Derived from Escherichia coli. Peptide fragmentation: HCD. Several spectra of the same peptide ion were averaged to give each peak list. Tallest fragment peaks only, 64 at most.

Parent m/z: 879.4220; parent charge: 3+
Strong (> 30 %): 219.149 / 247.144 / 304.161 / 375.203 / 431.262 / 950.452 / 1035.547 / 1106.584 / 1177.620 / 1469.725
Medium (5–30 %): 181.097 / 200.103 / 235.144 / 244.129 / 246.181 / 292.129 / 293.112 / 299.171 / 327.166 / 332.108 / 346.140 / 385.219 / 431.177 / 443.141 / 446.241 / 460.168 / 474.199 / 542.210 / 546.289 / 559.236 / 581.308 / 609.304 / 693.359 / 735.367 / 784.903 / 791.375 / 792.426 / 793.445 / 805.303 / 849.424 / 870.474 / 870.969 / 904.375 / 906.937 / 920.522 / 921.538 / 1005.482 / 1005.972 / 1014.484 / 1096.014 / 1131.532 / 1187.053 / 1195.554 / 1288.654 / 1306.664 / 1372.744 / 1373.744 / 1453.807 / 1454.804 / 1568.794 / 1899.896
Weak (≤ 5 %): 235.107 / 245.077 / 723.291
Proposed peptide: FVQAYQSDEVYEAAN[Deamidated]KVFN[Deamidated]GGAVK (confidence 99%)
Modifications: deamidation on N15 and deamidation on N19
Molecular formula: C119H174N28O40
Explained intensity: 79%
Bonds covered: 19 of 23
Taxon: Escherichia coli
Peaks accounted for: 200.103 internal QA | 219.149 a2 | 235.107 internal AY | 244.129 internal N[Deamidated]K | 245.077 internal DE | 246.181 y2 | 247.144 b2 | 292.129 internal YQ | 293.112 internal YE | 299.171 internal VQA | 332.108 internal SDE | 375.203 b3 | 431.177 internal SDEV | 431.262 y5 | 446.241 b4 | 460.168 internal QSDE | 546.289 y6 | 581.308 a5 | 609.304 b5 | 693.359 y7 | 735.367 y14++ | 784.903 y15++ | 792.426 y8 | 849.424 y16++ | 906.937 y17++ | 920.522 y9 | 921.538 y9 iso1 | 950.452 y18++ | 1005.482 y19-H2O++ | 1005.972 y19-NH3++ | 1014.484 y19++ | 1035.547 y10 | 1096.014 y20++ | 1106.584 y11 | 1131.532 y21++ | 1177.620 y12 | 1195.554 y22++ | 1288.654 y13-H2O | 1306.664 y13 | 1469.725 y14 | 1568.794 y15 | 1899.896 y18